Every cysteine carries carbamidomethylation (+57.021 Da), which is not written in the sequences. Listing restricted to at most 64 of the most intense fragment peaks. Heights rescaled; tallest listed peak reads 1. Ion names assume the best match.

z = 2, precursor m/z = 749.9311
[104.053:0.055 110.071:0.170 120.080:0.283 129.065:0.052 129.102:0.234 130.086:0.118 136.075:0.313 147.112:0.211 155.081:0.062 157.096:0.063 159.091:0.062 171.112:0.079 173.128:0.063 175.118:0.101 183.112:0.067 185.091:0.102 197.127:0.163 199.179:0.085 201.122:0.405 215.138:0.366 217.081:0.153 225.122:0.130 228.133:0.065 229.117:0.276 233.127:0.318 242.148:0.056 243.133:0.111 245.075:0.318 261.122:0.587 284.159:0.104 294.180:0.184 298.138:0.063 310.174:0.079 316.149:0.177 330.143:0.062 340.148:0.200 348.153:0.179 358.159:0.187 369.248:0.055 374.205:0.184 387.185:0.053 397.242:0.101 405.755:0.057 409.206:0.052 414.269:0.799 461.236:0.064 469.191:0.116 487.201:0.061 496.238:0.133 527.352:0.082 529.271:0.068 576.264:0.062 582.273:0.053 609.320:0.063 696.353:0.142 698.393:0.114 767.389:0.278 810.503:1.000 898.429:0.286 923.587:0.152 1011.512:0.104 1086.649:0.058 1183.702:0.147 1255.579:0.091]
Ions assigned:
147.112 y1 +K
414.269 y4 +PGL
527.352 y5 +I
810.503 y8 +PSV
405.755 y8++
923.587 y9 +L
1086.649 y10 +Y
1183.702 y11 +P
229.117 b2 +DL
316.149 b3 +S
576.264 b5 +PY
129.102 y1-H2O
130.086 y1-NH3
397.242 y4-NH3
298.138 b3-H2O
201.122 a2
284.159 PSV internal
330.143 SPY-H2O internal
348.153 SPY internal
374.205 PYL internal
461.236 LSPY internal
136.075 immonium Y
ID: DLSPYLPSVIPGLK (99%)
PTMs: none; Molecular formula: C71H115N15O20; Calculated monoisotopic mass: 1497.8443 Da; Precursor error: +2.2 ppm; Matched intensity: 45%; Protein: GCN1 activator of EIF2AK4 (GCN1, A0A671VTA2); Protein positions: 1638-1651; Protein's organism: Sparus aurata; Precursor neutral mass: 1497.848 Da

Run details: Sample source (organism): Sparus aurata. Sample conditions: material: skin mucus; treatment: hypoxia. Digestion: trypsin. MS instrument: Q Exactive.